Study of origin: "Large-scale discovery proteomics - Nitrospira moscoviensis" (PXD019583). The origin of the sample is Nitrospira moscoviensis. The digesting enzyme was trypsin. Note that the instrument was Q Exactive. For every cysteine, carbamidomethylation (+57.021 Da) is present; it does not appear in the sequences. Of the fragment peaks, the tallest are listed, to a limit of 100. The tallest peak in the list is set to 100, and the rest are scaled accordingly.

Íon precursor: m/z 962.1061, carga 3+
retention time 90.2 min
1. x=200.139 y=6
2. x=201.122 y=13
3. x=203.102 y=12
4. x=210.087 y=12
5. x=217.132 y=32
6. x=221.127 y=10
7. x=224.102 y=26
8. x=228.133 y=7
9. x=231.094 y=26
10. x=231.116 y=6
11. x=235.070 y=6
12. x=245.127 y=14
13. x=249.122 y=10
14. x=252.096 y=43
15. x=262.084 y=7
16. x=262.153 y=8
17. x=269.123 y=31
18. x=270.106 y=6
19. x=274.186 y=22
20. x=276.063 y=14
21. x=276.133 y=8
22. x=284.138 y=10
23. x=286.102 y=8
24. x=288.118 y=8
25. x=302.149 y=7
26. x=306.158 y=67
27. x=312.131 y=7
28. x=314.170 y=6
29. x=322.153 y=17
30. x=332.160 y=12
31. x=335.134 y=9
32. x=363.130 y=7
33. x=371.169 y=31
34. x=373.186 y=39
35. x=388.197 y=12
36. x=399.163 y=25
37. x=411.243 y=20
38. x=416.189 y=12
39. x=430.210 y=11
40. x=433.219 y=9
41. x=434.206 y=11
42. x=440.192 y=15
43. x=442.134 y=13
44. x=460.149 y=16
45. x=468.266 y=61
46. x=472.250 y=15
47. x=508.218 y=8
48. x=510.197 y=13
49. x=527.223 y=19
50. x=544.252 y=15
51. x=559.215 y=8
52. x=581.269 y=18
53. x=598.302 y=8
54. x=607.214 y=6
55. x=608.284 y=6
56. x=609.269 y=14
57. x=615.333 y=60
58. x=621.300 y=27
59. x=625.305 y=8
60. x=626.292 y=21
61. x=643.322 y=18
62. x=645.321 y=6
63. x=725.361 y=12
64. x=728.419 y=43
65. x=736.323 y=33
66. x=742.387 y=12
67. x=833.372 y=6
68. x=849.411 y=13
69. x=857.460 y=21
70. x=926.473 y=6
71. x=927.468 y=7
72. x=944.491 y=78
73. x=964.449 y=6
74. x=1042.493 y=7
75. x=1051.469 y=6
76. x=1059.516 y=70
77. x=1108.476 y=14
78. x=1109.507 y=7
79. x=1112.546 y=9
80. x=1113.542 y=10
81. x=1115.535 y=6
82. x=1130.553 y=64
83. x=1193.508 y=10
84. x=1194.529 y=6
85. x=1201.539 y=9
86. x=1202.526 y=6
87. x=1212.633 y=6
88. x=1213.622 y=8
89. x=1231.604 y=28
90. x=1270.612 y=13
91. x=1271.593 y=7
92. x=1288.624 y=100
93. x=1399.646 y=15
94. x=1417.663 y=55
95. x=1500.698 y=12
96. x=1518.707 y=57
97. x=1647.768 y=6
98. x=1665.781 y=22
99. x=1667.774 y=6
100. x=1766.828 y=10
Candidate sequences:
#1 NGPFQVVDCTTFTEGTADSELFGHVR (99%)
Elemental formula: C125H186N34O43S | Theoretical neutral mass: 2883.3134 Da | Precursor error: -5.9 ppm | Matched intensity: 71% | Protein match: Sigma54 dependent transcriptional regulator (NITMOv2_4539, A0A0K2GIZ2) | Position in protein: 203-228 | Protein's organism: Nitrospira moscoviensis | Observed mass: 2883.296 Da | Stretches of unproven order: N1-P3, D8-T10, V25-R26
Interpreted peaks: 200.139 [internal-QV-CO], 203.102 [internal-TT], 217.132 [internal-PF-CO], 221.127 [internal-TF-CO], 228.133 [internal-QV], 231.094 [internal-TE], 245.127 [internal-PF], 249.122 [internal-TF], 252.096 [b3-NH3], 262.084 [internal-CT], 269.123 [b3], 270.106 [internal-TEG-H2O], 274.186 [y2], 276.063 [internal-DC], 276.133 [internal-FQ], 288.118 [internal-TEG], 302.149 [internal-GPF], 314.170 [internal-VVD], 363.130 [internal-CTT], 373.186 [internal-PFQ], 388.197 [a4], 399.163 [b4-NH3], 411.243 [y3], 416.189 [b4], 430.210 [internal-GPFQ], 468.266 [y4], 472.250 [internal-PFQV], 510.197 [internal-CTTF], 527.223 [b5-NH3], 544.252 [b5], 598.302 [y5-NH3], 615.333 [y5], 625.305 [b6-H2O], 626.292 [b6-NH3], 643.322 [b6], 725.361 [b7-NH3], 728.419 [y6], 742.387 [b7], 857.460 [y7], 926.473 [y8-H2O], 927.468 [y8-NH3], 944.491 [y8], 1042.493 [y9-NH3], 1059.516 [y9], 1112.546 [y10-H2O], 1113.542 [y10-H2O M+1], 1130.553 [y10], 1231.604 [y11], 1270.612 [y12-H2O], 1271.593 [y12-NH3], 1288.624 [y12], 1399.646 [y13-H2O], 1417.663 [y13], 1500.698 [y14-H2O], 1518.707 [y14], 1647.768 [y15-H2O], 1665.781 [y15], 1766.828 [y16]